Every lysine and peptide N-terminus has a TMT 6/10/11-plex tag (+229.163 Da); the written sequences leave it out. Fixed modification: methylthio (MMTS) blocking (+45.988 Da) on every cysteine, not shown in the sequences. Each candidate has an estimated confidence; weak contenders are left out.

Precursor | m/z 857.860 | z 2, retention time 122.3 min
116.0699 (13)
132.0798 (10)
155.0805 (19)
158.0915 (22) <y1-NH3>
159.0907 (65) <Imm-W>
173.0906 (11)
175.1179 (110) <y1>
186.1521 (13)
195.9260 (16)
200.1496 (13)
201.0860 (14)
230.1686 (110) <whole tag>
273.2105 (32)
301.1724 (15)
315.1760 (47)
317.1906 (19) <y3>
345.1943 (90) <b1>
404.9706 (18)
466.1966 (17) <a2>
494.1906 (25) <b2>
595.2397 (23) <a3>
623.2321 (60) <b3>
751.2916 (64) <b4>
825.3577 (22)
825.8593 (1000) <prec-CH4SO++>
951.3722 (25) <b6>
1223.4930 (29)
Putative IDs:
  DCEQAENWM[Oxidation]AAR	99%
PTMs: oxidation on M9
Molecular formula: C66[13C]4H108N19[15N]O24S3
Calculated mass: 1713.7112 Da
Intensity explained: 86%
Cleavages seen: 7 of 11
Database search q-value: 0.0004
Precursor neutral mass: 1713.705 Da
Order taken from the database: A5-E6, N7-M9

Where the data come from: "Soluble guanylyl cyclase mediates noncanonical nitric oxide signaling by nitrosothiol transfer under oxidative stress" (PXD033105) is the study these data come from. The study's record names Mus musculus and Rattus norvegicus. Protease: trypsin. Spectra from Q Exactive HF.